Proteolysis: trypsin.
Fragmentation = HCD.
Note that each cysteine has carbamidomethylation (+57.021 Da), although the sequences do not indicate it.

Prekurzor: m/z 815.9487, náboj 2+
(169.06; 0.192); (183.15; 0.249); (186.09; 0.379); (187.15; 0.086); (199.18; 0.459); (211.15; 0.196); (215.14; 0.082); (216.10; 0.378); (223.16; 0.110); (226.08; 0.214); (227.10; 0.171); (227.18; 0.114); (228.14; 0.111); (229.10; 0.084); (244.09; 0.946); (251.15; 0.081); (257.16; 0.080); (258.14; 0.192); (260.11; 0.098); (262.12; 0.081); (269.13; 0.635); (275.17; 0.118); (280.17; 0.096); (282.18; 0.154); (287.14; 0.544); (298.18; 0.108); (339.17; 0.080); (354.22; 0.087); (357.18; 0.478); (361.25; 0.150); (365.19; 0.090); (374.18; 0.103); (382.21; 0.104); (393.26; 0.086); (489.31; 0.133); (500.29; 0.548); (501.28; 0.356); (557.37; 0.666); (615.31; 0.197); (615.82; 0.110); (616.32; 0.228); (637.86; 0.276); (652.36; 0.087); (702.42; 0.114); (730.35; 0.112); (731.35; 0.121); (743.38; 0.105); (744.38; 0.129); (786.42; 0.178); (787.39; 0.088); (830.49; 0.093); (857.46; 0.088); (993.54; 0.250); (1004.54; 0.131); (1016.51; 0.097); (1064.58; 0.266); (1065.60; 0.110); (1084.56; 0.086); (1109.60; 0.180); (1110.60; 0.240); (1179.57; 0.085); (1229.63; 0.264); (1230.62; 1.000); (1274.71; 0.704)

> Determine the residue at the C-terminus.
Lysine, i.e. K.

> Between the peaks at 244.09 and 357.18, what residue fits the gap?
The gap is 113.09, which matches leucine or isoleucine (L/I), residue mass 113.08.

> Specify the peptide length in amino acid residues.
Residue count: 14.

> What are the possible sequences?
{"NELPLAYQNVTIQK": "very high"}

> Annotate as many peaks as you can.
244.09  b2
1274.71  y11
357.18  b3
216.10  a2
637.86  y11^2+
1064.58  y9
993.54  y8
226.08  b2-H2O
258.14  y2-NH3
282.18  int(PLA)
489.31  y4
275.17  y2
702.42  y6
830.49  y7
339.17  b3-H2O
257.16  y2-H2O

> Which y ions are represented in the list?
y2, y4, y6, y7, y8, y9 and y11.

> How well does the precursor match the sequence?
Expected m/z 815.9436; deviation +6.3 ppm.

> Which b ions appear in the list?
b2 and b3.

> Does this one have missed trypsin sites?
No, none.